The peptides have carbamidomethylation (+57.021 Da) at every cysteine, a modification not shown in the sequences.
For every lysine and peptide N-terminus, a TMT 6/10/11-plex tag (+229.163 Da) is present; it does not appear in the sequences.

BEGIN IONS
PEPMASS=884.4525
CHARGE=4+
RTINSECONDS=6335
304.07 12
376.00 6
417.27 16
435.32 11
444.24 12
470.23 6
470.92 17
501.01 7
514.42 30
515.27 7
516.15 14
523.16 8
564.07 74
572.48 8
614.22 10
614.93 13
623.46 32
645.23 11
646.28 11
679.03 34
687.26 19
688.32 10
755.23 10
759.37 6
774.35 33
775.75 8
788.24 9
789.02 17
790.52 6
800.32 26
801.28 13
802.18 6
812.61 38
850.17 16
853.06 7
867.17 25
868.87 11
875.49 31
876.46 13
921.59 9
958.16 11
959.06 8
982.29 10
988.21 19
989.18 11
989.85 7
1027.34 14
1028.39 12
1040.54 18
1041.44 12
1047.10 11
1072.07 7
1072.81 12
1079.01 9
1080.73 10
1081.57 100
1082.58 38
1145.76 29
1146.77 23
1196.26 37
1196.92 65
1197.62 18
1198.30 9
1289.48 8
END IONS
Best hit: SPSWISASVTEPLEQVEAEAALLTEEVLER + a sodium ion in place of a proton (+21.982 Da) (site open) (confidence 40%)
Neutral mass: 3533.781 Da
Assignments:
304.07  y2
417.27  y3
501.01  b3
516.15  y4
523.16  b8(2+)
623.46  b10(2+)
645.23  y5
687.26  b4
688.32  b4 iso1
774.35  y6
800.32  b5
801.28  b5 iso1
875.49  y7
876.46  y7 iso1
982.29  b16(2+)
988.21  y8
989.18  y8 iso1
1072.07  y19-H2O(2+)
1145.76  y20(2+)
1196.26  y21(2+)
1289.48  y23(2+)

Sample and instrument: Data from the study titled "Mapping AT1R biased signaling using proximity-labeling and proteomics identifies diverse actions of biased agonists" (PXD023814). In terms of species, the sample is from Homo sapiens. Conditions of this sample: material: cells (streptavidin-enriched proximity-labeled proteins); genotype: doxycycline-inducible AT1R-APEX overexpression; extract: biotin-streptavidin enrichment; method: TMT multiplexed labeling, Orbitrap. The peptides result from digestion with trypsin. Fragmentation type: CID. Expect fragment mass errors of up to 0.5 m/z.